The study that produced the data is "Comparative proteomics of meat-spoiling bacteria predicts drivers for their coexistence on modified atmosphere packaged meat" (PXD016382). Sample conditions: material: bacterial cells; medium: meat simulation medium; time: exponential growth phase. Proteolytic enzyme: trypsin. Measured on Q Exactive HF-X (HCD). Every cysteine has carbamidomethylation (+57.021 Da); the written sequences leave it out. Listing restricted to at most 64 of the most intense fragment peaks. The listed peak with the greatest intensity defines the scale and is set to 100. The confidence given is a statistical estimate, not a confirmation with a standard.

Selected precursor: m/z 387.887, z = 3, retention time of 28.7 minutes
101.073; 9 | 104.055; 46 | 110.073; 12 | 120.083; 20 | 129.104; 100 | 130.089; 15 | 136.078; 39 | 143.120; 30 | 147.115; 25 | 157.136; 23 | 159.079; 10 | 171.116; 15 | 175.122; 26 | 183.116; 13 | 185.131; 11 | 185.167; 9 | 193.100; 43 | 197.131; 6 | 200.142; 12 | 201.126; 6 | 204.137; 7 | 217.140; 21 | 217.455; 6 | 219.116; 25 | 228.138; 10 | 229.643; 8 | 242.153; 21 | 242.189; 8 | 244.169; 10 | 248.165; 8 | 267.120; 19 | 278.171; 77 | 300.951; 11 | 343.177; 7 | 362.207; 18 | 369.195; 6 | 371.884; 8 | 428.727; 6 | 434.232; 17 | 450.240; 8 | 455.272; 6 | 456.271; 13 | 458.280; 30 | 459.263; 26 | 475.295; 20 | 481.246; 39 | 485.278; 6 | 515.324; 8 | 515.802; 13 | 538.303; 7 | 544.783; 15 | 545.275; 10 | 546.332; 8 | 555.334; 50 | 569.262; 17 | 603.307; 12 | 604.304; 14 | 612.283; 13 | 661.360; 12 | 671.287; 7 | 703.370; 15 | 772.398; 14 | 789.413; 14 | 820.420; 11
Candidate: MLKQDALNTK, 0.99
Mods: none | Formula: C49H88N14O16S | Calculated monoisotopic mass: 1160.6223 Da | Cleavages seen: 9 of 9 | Precursor neutral mass: 1160.639 Da
Assignments:
101.073; 9 Q immonium | 104.055; 46 M immonium | 110.073; 12 n/a | 120.083; 20 n/a | 129.104; 100 y1-H2O | 130.089; 15 y1-NH3 | 136.078; 39 n/a | 143.120; 30 n/a | 147.115; 25 y1 | 157.136; 23 n/a | 159.079; 10 n/a | 171.116; 15 n/a | 175.122; 26 n/a | 183.116; 13 n/a | 185.131; 11 n/a | 185.167; 9 n/a | 193.100; 43 n/a | 197.131; 6 n/a | 200.142; 12 n/a | 201.126; 6 n/a | 204.137; 7 n/a | 217.140; 21 a2 | 217.455; 6 n/a | 219.116; 25 n/a | 228.138; 10 n/a | 229.643; 8 n/a | 242.153; 21 n/a | 242.189; 8 n/a | 244.169; 10 n/a | 248.165; 8 y2 | 267.120; 19 n/a | 278.171; 77 n/a | 300.951; 11 n/a | 343.177; 7 n/a | 362.207; 18 y3 | 369.195; 6 n/a | 371.884; 8 n/a | 428.727; 6 n/a | 434.232; 17 n/a | 450.240; 8 n/a | 455.272; 6 n/a | 456.271; 13 n/a | 458.280; 30 n/a | 459.263; 26 y8++ | 475.295; 20 y4 | 481.246; 39 n/a | 485.278; 6 internal-LKQD | 515.324; 8 n/a | 515.802; 13 y9++ | 538.303; 7 n/a | 544.783; 15 n/a | 545.275; 10 n/a | 546.332; 8 y5 | 555.334; 50 n/a | 569.262; 17 n/a | 603.307; 12 n/a | 604.304; 14 n/a | 612.283; 13 n/a | 661.360; 12 y6 | 671.287; 7 n/a | 703.370; 15 n/a | 772.398; 14 y7-NH3 | 789.413; 14 y7 | 820.420; 11 n/a